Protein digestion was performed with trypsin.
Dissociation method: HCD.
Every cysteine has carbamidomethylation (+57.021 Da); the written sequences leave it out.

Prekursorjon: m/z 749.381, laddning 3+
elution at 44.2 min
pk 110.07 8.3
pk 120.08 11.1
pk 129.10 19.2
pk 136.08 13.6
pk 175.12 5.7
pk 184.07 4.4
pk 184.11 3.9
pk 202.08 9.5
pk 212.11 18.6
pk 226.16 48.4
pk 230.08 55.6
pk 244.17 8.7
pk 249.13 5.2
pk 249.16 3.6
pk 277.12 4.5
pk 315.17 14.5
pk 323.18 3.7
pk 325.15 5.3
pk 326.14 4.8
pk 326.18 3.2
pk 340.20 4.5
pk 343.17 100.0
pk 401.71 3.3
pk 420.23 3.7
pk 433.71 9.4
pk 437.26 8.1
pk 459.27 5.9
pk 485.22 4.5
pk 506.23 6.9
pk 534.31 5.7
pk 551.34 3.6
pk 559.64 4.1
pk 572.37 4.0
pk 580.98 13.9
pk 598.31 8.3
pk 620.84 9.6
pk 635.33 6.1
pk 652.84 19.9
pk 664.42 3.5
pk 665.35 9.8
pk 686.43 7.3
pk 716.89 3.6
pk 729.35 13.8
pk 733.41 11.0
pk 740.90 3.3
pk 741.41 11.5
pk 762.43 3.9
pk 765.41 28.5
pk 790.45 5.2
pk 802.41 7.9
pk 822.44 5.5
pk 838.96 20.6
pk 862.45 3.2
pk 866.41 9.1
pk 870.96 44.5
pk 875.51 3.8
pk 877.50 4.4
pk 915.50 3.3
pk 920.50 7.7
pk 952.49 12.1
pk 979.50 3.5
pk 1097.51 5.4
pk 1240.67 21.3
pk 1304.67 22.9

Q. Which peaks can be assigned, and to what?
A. 175.12 -> y1, 485.22 -> y3, 598.31 -> y4, 729.35 -> y5, 866.41 -> y6, 433.71 -> y6^2, 979.50 -> y7, 1304.67 -> y10, 652.84 -> y10^2, 716.89 -> y11^2, 765.41 -> y12^2, 822.44 -> y13^2, 870.96 -> y14^2, 952.49 -> y15^2, 635.33 -> y15^3, 230.08 -> b2, 343.17 -> b3, 506.23 -> b4, 534.31 -> y4-CH4SO, 665.35 -> y5-CH4SO, 802.41 -> y6-CH4SO, 401.71 -> y6-CH4SO^2, 915.50 -> y7-CH4SO, 1240.67 -> y10-CH4SO, 620.84 -> y10-CH4SO^2, 733.41 -> y12-CH4SO^2, 838.96 -> y14-CH4SO^2, 862.45 -> y14-NH3^2, 920.50 -> y15-CH4SO^2, 325.15 -> b3-H2O, 326.14 -> b3-NH3, 202.08 -> a2, 315.17 -> a3, 184.11 -> internal-PN-CO, 212.11 -> internal-PN, 226.16 -> internal-PK, 326.18 -> internal-PEV, 340.20 -> internal-NPK, 437.26 -> internal-PNPK, 110.07 -> H immonium, 136.08 -> Y immonium

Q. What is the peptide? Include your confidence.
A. NDLYPNPKPEVLHMIYM(ox)R
ID confidence: confident
Alternatives: -